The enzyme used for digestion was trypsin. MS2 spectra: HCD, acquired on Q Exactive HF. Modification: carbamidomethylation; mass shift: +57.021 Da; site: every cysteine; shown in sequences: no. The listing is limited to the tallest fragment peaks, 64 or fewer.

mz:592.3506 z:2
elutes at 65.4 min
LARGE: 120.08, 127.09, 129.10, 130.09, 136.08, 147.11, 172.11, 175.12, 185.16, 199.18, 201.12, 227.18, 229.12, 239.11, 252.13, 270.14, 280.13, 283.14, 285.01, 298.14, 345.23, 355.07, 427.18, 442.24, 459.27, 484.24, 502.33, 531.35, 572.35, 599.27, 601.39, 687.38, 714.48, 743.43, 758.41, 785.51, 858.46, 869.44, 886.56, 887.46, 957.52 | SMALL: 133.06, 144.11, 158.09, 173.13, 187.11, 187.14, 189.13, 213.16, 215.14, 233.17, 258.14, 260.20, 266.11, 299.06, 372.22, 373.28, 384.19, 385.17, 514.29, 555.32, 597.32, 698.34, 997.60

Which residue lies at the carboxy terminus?
Lysine (K).

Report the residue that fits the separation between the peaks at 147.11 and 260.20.
The gap amounts to 113.09; the matching residue is leucine or isoleucine (L/I) at residue mass 113.08.

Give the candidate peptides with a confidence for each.
1) LLVDPDTAVLK, confident, 99%

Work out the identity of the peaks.
y1-H2O 129.10; y1-NH3 130.09; y1 147.11; a2 199.18; b2 227.18; y2 260.20; y7++ 372.22; int. PDTA 385.17; int. VDPD 427.18; int. PDTAV 484.24; y5 531.35; int. PDTAVL 597.32; y7 743.43; y8 858.46; y9 957.52

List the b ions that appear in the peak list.
b2.

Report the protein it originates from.
Glycogen synthase kinase-3 alpha (GSK3A, P49840), residues 250 to 260.